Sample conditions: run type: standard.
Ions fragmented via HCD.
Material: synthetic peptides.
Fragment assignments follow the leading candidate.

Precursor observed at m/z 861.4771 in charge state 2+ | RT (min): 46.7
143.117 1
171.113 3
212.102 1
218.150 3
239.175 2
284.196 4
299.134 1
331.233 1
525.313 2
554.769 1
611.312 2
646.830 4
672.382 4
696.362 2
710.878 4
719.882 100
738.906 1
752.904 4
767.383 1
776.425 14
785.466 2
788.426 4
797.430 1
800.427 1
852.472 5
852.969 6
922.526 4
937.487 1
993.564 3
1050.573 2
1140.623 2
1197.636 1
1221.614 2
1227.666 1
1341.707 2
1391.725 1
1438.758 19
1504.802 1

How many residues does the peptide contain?
16 residues long.

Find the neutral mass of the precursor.
1720.940 Da, from (m/z − 1.00728) × 2.

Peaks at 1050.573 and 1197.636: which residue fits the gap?
Here the gap is 147.063, a match for phenylalanine (F) with its residue mass of 147.068.

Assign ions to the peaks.
218.150 -> y2 +AK; 331.233 -> y3 +I; 525.313 -> y5 +GH; 672.382 -> y6 +F; 785.466 -> y7 +I; 922.526 -> y8 +H; 993.564 -> y9 +A; 1140.623 -> y10 +F; 1227.666 -> y11 +S; 1341.707 -> y12 +N; 1438.758 -> y13 +P; 719.882 -> y13(2+); 776.425 -> y14(2+) +I; 171.113 -> b2 +GI; 284.196 -> b3 +I; 800.427 -> b8; 937.487 -> b9 +H; 1050.573 -> b10 +I; 1197.636 -> b11 +F; 1391.725 -> b13 +GH; 696.362 -> b13(2+); 1504.802 -> b14 +I; 752.904 -> b14(2+); 788.426 -> b15(2+) +A; 710.878 -> y13-18(2+); 143.117 -> a2; 852.472 -> p-18(2+); 852.969 -> p-17(2+); 212.102 -> internal PN; 299.134 -> internal PNS

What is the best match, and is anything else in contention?
GIIPNSFAHIFGHIAK
Probability: 99%

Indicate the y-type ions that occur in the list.
y2, y3, y5, y6, y7, y8, y9, y10, y11, y12, y13 and y14.

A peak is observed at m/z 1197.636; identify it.
What appears at m/z 1197.636 is b11, namely the first 11 residues (GIIPNSFAHIF), charge 1+.

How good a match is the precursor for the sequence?
That is an error of -1.0 ppm, since the calculated m/z is 861.4779.

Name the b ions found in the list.
b2, b3, b8, b9, b10, b11, b13, b14 and b15.